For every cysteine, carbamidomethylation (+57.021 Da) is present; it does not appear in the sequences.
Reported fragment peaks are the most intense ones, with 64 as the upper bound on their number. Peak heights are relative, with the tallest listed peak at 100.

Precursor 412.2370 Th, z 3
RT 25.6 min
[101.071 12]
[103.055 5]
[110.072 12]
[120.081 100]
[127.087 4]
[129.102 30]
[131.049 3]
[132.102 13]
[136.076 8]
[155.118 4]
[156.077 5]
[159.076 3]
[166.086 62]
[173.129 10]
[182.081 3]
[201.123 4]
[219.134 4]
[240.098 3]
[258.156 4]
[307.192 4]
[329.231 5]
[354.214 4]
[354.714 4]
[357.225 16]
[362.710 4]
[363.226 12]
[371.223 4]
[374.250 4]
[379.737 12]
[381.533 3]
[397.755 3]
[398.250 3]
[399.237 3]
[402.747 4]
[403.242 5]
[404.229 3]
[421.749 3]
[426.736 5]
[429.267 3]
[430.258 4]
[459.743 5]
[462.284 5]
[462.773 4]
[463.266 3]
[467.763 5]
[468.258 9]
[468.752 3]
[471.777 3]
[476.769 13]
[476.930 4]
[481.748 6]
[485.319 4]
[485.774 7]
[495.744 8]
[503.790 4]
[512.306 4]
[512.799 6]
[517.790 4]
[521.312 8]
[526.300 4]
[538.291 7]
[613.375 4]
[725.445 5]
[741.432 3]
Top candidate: RTVKQQQTVF (near certain)
Modified residues: none; Matched intensity: 51%; Backbone bonds with an ion: 7 of 9; From protein: Pre-mRNA-splicing factor ATP-dependent RNA helicase DHX16 (DHX16, O60231); Taxon: Homo sapiens; Precursor neutral mass: 1233.689 Da
Assignments:
  166.09 y1
  258.16 b2
  357.23 b3
  485.32 b4
  613.38 b5
  307.19 b5^2
  741.43 b6
  371.22 b6^2
  485.77 b8^2
  362.71 b6-NH3^2
  426.74 b7-NH3^2
  476.77 b8-H2O^2
  526.30 b9-H2O^2
  329.23 a3
  173.13 int TV-CO
  201.12 int TV
  101.07 imm. Q
  120.08 imm. F

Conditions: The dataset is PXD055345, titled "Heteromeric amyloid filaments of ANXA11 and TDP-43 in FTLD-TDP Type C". This one is from Homo sapiens. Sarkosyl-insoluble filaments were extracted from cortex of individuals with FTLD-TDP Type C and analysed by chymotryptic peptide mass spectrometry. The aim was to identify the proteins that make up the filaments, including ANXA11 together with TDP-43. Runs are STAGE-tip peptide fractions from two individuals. Sample details: material: prefrontal cortex, sarkosyl-insoluble filament extract; clinical group: FTLD-TDP type C; extract: sarkosyl-insoluble, chymotrypsin digest; fraction: 3. Proteolytic enzyme: chymotrypsin. The instrument was Q Exactive Plus, and the fragmentation method was HCD.